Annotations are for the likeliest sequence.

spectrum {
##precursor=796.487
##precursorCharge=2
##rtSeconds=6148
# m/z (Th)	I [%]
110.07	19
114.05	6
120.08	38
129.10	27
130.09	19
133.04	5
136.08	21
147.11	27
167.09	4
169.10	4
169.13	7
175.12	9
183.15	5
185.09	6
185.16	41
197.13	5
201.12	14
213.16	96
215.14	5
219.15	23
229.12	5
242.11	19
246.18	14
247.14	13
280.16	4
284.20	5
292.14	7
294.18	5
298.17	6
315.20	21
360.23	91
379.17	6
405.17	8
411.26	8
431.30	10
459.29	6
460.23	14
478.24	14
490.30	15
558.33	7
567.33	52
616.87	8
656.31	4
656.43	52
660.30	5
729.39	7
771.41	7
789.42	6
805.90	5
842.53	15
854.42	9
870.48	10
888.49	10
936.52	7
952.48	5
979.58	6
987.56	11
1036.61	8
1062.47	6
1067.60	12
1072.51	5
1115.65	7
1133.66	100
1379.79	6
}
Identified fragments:
  147.11 y1 +K
  246.18 y2 +V
  656.43 y6
  842.53 y8 +SV
  979.58 y9 +H
  490.30 y9++
  1036.61 y10 +G
  1133.66 y11 +P
  567.33 y11++
  616.87 y12++ +V
  1379.79 y13 +F
  213.16 b2 +IV
  360.23 b3 +F
  459.29 b4 +V
  936.52 b9
  129.10 y1-H2O
  130.09 y1-NH3
  1115.65 y11-H2O
  558.33 y11-H2O++
  185.16 a2
  431.30 a4
  169.13 internal VP-CO
  197.13 internal VP
  201.12 internal TV
  215.14 internal LT
  219.15 internal VF-CO
  247.14 internal VF
  292.14 internal PGH
  379.17 internal PGHS
  411.26 internal VPLT
  478.24 internal PGHSV
  110.07 imm. H
  120.08 imm. F
Likeliest peptide: IVFVPGHSVPLTVVK, fairly high, 90%
Modifications: none | Elemental formula: C77H126N18O18 | Monoisotopic mass: 1590.9497 Da | Explained intensity: 76% | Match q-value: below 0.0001 | Source protein: Arginine--tRNA ligase, cytoplasmic (RARS1, A0A671U902) | Position in protein: 371-385 | Observed mass: 1590.959 Da | Stretches of unproven order: I1-V2, S8-V9, P10-V13

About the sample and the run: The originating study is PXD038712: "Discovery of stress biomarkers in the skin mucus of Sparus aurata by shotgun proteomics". Material from Sparus aurata was analysed. Recorded for this sample: material: skin mucus; treatment: hypoxia. The protease used was trypsin. Tandem mass spectra were obtained on Q Exactive.